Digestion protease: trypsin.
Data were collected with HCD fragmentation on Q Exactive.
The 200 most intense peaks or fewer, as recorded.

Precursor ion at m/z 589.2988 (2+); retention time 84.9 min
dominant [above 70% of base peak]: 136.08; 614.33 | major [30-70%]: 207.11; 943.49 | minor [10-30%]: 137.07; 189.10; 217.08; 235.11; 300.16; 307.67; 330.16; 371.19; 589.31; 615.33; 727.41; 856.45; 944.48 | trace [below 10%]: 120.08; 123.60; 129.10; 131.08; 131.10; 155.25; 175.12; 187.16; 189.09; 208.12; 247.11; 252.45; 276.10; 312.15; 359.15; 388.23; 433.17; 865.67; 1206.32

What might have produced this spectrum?
1. AYSELPENVR [99%]

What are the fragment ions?
Imm-Y at 136.08, y1 at 175.12, internal SE-CO at 189.09, a2 at 207.11, a2 13C at 208.12, internal SE at 217.08, b2 at 235.11, y5^2 at 307.67, internal SEL-H2O at 312.15, internal SEL at 330.16, y3 at 388.23, b4-H2O at 433.17, y5 at 614.33, y5 13C at 615.33, y6 at 727.41, y7 at 856.45, y8 at 943.49, y8 13C at 944.48

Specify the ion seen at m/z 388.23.
m/z 388.23 = y3; the last 3 residues (NVR), charge 1+.

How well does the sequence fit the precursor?
The error is +4.7 ppm relative to the theoretical m/z of 589.2960.

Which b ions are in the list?
b2.